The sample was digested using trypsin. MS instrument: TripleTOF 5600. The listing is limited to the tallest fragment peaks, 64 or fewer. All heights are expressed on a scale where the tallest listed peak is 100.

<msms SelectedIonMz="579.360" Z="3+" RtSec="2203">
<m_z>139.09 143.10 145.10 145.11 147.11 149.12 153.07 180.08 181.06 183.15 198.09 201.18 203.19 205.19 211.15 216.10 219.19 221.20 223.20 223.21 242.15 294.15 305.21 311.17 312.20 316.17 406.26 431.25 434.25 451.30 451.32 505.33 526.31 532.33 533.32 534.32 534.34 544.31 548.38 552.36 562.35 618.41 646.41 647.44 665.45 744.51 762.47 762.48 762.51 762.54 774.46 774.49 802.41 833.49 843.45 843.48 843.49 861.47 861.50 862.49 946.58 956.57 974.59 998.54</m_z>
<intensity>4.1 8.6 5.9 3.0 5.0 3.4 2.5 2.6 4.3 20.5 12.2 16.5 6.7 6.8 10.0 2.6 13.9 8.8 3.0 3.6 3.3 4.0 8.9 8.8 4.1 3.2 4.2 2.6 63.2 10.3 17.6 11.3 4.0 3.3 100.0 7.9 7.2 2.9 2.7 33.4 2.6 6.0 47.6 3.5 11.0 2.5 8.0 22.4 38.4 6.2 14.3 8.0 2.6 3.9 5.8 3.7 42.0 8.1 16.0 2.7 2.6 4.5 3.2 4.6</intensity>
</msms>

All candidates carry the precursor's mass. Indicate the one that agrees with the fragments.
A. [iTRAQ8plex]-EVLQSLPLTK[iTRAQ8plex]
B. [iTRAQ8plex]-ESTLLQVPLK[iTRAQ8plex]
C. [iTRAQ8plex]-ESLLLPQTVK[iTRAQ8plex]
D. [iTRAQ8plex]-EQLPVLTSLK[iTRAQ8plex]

A. Ion matches (b and y): 10 for A, 2 for B, 2 for C and 2 for D.

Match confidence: 0.99
Annotated peaks: b2 at 533.32; b1 at 434.25; b3 at 646.41; b5-H2O at 843.49; y4 at 762.51; y2 at 552.36; y1 at 451.32; b5 at 861.50; b4 at 774.46; internal-QS-H2O at 198.09; a2 at 505.33; y3 at 665.45; a3 at 618.41; b6-H2O at 956.57; a1 at 406.26; y3-H2O at 647.44; b6 at 974.59; internal-QS at 216.10; a6 at 946.58